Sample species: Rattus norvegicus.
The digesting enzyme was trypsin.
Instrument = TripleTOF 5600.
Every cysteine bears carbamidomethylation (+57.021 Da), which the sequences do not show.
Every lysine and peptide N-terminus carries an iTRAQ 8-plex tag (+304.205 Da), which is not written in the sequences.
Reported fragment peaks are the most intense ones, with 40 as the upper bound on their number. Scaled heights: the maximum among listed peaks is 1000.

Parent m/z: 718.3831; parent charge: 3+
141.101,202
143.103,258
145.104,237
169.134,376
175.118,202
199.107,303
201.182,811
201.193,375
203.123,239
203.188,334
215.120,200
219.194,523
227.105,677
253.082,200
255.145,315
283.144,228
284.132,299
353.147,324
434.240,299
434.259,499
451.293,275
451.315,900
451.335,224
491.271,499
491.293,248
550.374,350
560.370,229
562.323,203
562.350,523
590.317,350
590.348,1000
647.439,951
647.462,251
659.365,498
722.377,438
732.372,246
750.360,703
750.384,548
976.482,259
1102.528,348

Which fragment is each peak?
- y1, 451.315
- y3, 647.439
- b1, 434.259
- b2, 491.271
- b3, 590.348
- b4, 750.384
- b6, 976.482
- b4-H2O, 732.372
- b8-H2O, 1102.528
- a3, 562.350

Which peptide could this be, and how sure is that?
EGVCPEGSIDSAPVK - 99%

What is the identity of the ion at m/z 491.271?
m/z 491.271 is due to b2, that is, the first 2 residues (EG), charge 1+.

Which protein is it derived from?
Serotransferrin (Tf, P12346), residues 347 to 361; it is shared, with other genes numbering 1.